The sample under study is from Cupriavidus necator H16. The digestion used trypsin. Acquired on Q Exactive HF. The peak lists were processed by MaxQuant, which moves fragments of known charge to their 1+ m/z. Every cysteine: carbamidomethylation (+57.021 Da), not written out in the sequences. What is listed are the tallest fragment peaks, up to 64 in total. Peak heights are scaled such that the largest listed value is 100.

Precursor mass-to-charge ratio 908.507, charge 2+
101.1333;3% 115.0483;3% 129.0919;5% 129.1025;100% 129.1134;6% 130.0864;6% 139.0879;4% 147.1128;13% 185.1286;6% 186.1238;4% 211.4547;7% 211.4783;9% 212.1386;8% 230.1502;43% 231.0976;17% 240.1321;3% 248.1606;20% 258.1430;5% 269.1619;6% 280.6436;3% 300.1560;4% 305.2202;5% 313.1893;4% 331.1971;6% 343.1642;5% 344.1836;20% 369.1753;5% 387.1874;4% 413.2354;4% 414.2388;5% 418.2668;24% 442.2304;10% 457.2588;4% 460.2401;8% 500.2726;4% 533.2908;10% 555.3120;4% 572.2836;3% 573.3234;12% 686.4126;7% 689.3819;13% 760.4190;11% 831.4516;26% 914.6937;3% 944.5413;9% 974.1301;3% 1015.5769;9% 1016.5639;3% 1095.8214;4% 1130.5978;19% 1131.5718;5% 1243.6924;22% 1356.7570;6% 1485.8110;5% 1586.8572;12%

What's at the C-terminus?
Lysine, symbol K.

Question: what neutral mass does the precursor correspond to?
Take the m/z, subtract 1.00728, multiply what remains by 2, and you get 1814.999 Da.

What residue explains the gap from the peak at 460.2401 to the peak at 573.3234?
Gap: 113.0833 | Match: leucine or isoleucine (L/I) | Residue mass: 113.0841

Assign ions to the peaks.
129.10 → y1-H2O
130.09 → y1-NH3
147.11 → y1
185.13 → AI internal
212.14 → b2-H2O
230.15 → b2
231.10 → TE internal
248.16 → y2
300.16 → IDA internal
313.19 → b3-H2O
331.20 → b3
344.18 → TEL internal
387.19 → DGLT internal
418.27 → y4
442.23 → b4-H2O
460.24 → b4
533.29 → y5
555.31 → b5-H2O
573.32 → b5
686.41 → b6
689.38 → y7
760.42 → y8
831.45 → y9
944.54 → y10
1015.58 → y11
1130.60 → y12
1243.69 → y13
1356.76 → y14
1485.81 → y15
1586.86 → y16

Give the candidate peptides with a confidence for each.
TKTELIDAIAAGVDGLTK
Match confidence: confident
Other candidates: none

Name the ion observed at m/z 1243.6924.
Peak m/z 1243.6924 -> y13: the last 13 residues (IDAIAAGVDGLTK), charge 1+.

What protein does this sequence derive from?
DNA-binding protein HU family (hupB2, Q0K5I0), residues 2 to 19.

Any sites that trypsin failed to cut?
Yes; the enzyme missed 1, after K2.